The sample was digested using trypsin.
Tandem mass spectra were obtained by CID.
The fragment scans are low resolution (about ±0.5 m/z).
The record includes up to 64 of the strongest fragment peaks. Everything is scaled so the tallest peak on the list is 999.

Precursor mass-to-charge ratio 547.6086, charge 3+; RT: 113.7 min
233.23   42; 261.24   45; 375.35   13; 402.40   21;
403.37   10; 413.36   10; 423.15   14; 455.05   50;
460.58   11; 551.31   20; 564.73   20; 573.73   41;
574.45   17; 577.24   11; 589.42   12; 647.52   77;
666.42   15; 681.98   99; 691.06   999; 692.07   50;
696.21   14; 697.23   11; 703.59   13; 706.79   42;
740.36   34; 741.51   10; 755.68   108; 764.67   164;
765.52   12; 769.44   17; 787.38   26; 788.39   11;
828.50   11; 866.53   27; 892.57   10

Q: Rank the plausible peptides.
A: IFSFELTHDGATFR (0.99)

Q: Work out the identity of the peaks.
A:
m/z 233.23: a2
m/z 261.24: b2
m/z 402.40: y7^2+
m/z 564.73: y10-H2O^2+
m/z 573.73: y10^2+
m/z 647.52: y11^2+
m/z 681.98: y12-H2O^2+
m/z 691.06: y12^2+
m/z 755.68: y13-H2O^2+
m/z 764.67: y13^2+

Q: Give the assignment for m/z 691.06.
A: The peak at m/z 691.06 belongs to y12^2+, i.e. the last 12 residues (SFELTHDGATFR), charge 2+.

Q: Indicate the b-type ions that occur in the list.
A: b2.

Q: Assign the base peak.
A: The peak at m/z 691.06 is the ion y12^2+, which here means the last 12 residues (SFELTHDGATFR), charge 2+.